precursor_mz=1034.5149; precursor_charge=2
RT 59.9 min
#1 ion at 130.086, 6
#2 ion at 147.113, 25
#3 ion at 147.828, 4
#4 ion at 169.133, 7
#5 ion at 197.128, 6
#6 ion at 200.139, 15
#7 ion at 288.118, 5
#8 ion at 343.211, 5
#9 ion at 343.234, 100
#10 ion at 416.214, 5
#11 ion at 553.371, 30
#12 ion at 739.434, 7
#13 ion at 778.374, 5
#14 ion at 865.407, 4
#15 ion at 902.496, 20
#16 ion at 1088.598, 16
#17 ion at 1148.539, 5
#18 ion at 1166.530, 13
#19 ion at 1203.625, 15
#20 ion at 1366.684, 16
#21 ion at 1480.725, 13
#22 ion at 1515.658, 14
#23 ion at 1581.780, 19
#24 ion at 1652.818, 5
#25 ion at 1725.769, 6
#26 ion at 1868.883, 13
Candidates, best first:
1. AKSEATNYDSVYGEPIPVK	99%
Elemental formula: C92H142N22O32; Precursor mass error: -0.4 ppm; Share of listed intensity explained: 93%; Cleavages seen: 12 of 18; From protein: Proteasome subunit alpha type (KK1_002242, A0A151SML4); Species: Cajanus cajan
Peak identities:
y1-NH3	130.086
y1	147.113
internal PV-CO	169.133
internal PV	197.128
b2	200.139
internal SEA	288.118
y3	343.234
b4	416.214
y5	553.371
y7	739.434
b8	865.407
y8	902.496
y10	1088.598
b11	1166.530
y11	1203.625
y12	1366.684
y13	1480.725
b14	1515.658
y14	1581.780
y15	1652.818
y17	1868.883

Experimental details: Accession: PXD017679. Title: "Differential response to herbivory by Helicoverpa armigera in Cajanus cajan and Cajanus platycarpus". The biological material was derived from Cajanus cajan. Experimental condition: material: leaf. For digestion, trypsin was used. Measured on Q Exactive HF.